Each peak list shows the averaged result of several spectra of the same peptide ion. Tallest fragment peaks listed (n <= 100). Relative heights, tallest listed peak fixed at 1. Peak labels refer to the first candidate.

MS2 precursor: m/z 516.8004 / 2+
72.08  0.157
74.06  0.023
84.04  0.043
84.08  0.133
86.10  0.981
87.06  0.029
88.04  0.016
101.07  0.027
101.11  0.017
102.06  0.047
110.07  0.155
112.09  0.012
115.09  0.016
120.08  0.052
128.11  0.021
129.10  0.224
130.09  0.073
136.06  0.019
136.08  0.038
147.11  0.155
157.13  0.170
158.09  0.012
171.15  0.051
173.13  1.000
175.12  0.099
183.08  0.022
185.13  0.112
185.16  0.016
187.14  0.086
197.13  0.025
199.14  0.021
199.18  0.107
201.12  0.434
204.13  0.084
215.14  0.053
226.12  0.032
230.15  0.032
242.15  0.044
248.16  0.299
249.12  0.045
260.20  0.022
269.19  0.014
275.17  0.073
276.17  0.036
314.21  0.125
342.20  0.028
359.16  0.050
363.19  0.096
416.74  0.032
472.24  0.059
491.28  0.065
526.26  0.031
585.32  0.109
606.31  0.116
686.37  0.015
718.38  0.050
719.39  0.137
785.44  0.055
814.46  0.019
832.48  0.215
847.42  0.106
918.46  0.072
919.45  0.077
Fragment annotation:
- immonium T, 74.06
- immonium K-NH3, 84.08
- immonium L/I, 86.10
- immonium D, 88.04
- immonium K, 101.11
- y1-H2O, 129.10
- y1-NH3, 130.09
- y1, 147.11
- a2, 173.13
- b2, 201.12
- y2-H2O, 230.15
- y2, 248.16
- b3, 314.21
- internal-LID, 342.20
- internal-DKN(+0.98), 359.16
- y3, 363.19
- y7(2+), 416.74
- internal-IDKN(+0.98), 472.24
- y4, 491.28
- y5, 606.31
- y6, 719.39
- b7, 785.44
- y7-H2O, 814.46
- y7, 832.48
First choice: SILIDKN(+0.98)TK [99%]
Modifications: deamidation on N7; Formula: C45H81N11O16; Calculated mass: 1031.5863 Da; Matched intensity: 67%; Order taken from the database: S1-I2

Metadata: The sample under study is from Escherichia coli. Fragmentation was done with HCD.